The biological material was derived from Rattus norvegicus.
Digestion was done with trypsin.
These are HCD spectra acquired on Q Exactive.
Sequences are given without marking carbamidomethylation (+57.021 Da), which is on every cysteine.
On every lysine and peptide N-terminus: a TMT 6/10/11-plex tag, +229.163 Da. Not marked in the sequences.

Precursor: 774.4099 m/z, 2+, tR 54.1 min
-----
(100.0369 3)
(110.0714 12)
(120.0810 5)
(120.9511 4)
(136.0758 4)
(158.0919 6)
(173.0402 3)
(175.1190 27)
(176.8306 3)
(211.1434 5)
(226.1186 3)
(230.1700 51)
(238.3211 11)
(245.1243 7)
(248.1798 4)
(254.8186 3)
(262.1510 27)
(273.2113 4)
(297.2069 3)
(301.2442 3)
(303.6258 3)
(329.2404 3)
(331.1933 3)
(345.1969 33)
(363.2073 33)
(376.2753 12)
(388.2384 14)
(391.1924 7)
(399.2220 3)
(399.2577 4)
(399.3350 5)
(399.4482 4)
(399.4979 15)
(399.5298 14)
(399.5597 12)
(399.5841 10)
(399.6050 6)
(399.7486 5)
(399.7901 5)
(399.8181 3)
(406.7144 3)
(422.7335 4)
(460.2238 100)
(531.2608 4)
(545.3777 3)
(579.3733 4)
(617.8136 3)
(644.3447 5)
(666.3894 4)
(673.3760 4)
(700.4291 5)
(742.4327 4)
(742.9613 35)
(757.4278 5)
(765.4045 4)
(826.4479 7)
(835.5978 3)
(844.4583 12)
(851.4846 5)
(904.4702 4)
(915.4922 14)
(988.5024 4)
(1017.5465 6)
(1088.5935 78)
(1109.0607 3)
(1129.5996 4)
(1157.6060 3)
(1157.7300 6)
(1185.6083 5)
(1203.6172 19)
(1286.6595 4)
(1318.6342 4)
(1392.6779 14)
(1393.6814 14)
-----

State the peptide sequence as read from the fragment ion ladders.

The precursor at m/z 774.4099, charge 2+, has a neutral mass of 1546.805 Da.

Reading the y ions from the C-terminus, with water plus a proton (19.018) as the start:
y1 175.1190: +156.1012 = R
y2 262.1510: +87.0320 = S
y3 391.1924: +129.0414 = E
y? 904.4702: +513.2778 = a stretch that the mass alone does not identify
y? 1017.5465: +113.0763 = L/I
y? 1088.5935: +71.0470 = A
y? 1203.6172: +115.0237 = tentatively D
Step from the last y ion to MH+: 344.20 = D with the terminal +229.16

b series from the N-terminal end, starting value H+ (1.007):
b1 345.1969: +344.1896 = D with the terminal +229.16
b2 460.2238: +115.0269 = tentatively D
b3 531.2608: +71.0370 = A
b4 644.3447: +113.0839 = L/I
b5 757.4278: +113.0831 = L/I
b6 844.4583: +87.0305 = S
b7 915.4922: +71.0339 = A
b? 1286.6595: +371.1673 = a stretch that the mass alone does not identify
From the last b ion up to MH+ less water: 243.14 = perhaps R + S (order unknown)

The complement of y 391.1924 lies 242.14 from b 915.4922: perhaps E + L/I (order unknown)

What the steps support is D[115.0269]ALLSA[242.14]ESR; they leave the rest open. I and L are not distinguished.

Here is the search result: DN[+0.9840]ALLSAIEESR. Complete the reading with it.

115.0269 = N[+0.9840] (calculated 115.027)
242.14 = IE (calculated 242.127)
Calculated mass 1546.804 Da; observed 1546.805 Da.

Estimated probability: 99%
Peak assignments: 158.0919 is y1-NH3, 175.1190 is y1, 230.1700 is cleaved tag, 245.1243 is y2-NH3, 262.1510 is y2, 345.1969 is b1, 391.1924 is y3, 460.2238 is b2, 531.2608 is b3, 644.3447 is b4, 757.4278 is b5, 765.4045 is precursor-H2O²⁺, 826.4479 is b6-H2O, 844.4583 is b6, 904.4702 is y8, 915.4922 is b7, 1017.5465 is y9, 1088.5935 is y10, 1185.6083 is y11-H2O, 1203.6172 is y11, 1286.6595 is b10